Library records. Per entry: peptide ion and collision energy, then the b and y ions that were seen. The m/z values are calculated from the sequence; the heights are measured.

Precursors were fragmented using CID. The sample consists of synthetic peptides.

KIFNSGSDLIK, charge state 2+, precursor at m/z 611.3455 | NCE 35
242.19 = 6 <b2>
260.20 = 5 <y2>
373.28 = 19 <y3>
389.25 = 5 <b3>
481.75 = 1 <b9²⁺>
488.31 = 2 <y4>
503.30 = 2 <b4>
547.30 = 2 <y10²⁺>
575.34 = 3 <y5>
590.33 = 3 <b5>
632.36 = 15 <y6>
719.39 = 21 <y7>
734.38 = 1 <b7>
833.44 = 28 <y8>
849.41 = 32 <b8>
962.49 = 25 <b9>
980.50 = 100 <y9>
1075.58 = 33 <b10>
1093.59 = 48 <y10>

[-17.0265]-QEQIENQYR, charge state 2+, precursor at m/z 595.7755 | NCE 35
175.12 = 6 <y1>
241.08 = 4 <b2>
338.18 = 29 <y2>
355.17 = 3 <y5²⁺>
369.14 = 60 <b3>
411.71 = 1 <y6²⁺>
466.24 = 29 <y3>
475.74 = 16 <y7²⁺>
482.22 = 64 <b4>
540.26 = 3 <y8²⁺>
580.28 = 72 <y4>
611.27 = 29 <b5>
709.33 = 100 <y5>
725.31 = 6 <b6>
822.41 = 21 <y6>
853.37 = 20 <b7>
950.47 = 1 <y7>
1016.43 = 20 <b8>

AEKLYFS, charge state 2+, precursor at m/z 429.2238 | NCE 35
201.09 = 39 <b2>
253.12 = 35 <y2>
303.17 = 9 <b5²⁺>
329.18 = 17 <b3>
376.70 = 70 <b6²⁺>
393.71 = 13 <y6²⁺>
416.18 = 9 <y3>
442.27 = 9 <b4>
529.27 = 9 <y4>
605.33 = 39 <b5>
657.36 = 78 <y5>
752.40 = 100 <b6>
786.40 = 9 <y6>

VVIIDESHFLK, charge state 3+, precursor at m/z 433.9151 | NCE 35
199.14 = 10 <b2>
494.76 = 9 <y8²⁺>
551.30 = 100 <y9²⁺>
600.83 = 7 <y10²⁺>
875.43 = 2 <y7>

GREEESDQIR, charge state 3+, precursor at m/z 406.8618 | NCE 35
175.12 = 27 <y1>
208.63 = 6 <y3²⁺>
214.13 = 6 <b2>
236.61 = 3 <b4²⁺>
266.15 = 21 <y4²⁺>
288.20 = 58 <y2>
301.13 = 97 <b5²⁺>
309.66 = 100 <y5²⁺>
343.17 = 6 <b3>
344.65 = 82 <b6²⁺>
374.19 = 6 <y6²⁺>
416.26 = 79 <y3>
466.19 = 52 <b8²⁺>
472.22 = 52 <b4>
522.73 = 33 <b9²⁺>
531.29 = 76 <y4>
601.26 = 70 <b5>
618.32 = 64 <y5>
688.29 = 12 <b6>